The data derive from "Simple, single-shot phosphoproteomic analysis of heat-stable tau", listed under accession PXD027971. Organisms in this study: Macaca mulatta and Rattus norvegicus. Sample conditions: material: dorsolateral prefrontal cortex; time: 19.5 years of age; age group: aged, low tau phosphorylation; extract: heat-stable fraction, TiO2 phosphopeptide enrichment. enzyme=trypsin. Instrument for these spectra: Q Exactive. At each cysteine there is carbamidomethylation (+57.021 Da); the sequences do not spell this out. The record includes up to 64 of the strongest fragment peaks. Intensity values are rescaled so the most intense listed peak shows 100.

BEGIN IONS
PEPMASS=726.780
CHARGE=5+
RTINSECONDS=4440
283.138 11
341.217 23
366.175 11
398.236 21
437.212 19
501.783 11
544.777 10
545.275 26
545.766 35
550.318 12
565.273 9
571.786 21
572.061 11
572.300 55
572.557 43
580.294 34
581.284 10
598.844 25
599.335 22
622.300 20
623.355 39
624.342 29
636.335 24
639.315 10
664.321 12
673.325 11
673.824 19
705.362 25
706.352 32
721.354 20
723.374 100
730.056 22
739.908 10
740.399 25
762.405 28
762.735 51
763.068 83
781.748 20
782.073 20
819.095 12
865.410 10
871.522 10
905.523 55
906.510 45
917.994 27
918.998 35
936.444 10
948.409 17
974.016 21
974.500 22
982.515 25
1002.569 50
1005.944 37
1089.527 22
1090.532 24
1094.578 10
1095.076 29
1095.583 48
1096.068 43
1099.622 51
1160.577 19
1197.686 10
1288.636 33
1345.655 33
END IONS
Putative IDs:
- KPQGPQSPPGN(deam)AQGPPQQGGNKPQGPPPPGKPQGPPK | 0.80
- KPQGPQSPPGNAQ(deam)GPPQQGGNKPQGPPPPGKPQGPPK | 0.05
- something unlisted | 0.15
Same sequence; the site is what is uncertain.
Source protein: Uncharacterized protein (LOC695018, A0A5F8A3D5)
Observed mass: 3628.864 Da
Annotated peaks, assuming the first: internal PQG 283.138, y_3 341.217, y_4 398.236, y_10++ 501.783, b_11++ 545.275, y_11++ 550.318, internal PPQQGG 565.273, b_12-H2O++ 571.786, y_12++ 598.844, y_6 623.355, b_6 636.335, b_14-H2O++ 664.321, b_14++ 673.325, b_14++ 13C 673.824, b_7-H2O 705.362, b_7-NH3 706.352, b_7 723.374, y_22+++ 730.056, y_15++ 739.908, y_23+++ 762.405, y_23+++ 13C 762.735, y_23+++ 13C2 763.068, y_9 905.523, y_19++ 917.994, b_10 974.500, y_10 1002.569, b_11 1089.527, b_11 13C 1090.532, y_22++ 1094.578, y_11 1099.622, b_12 1160.577, b_13 1288.636, b_14 1345.655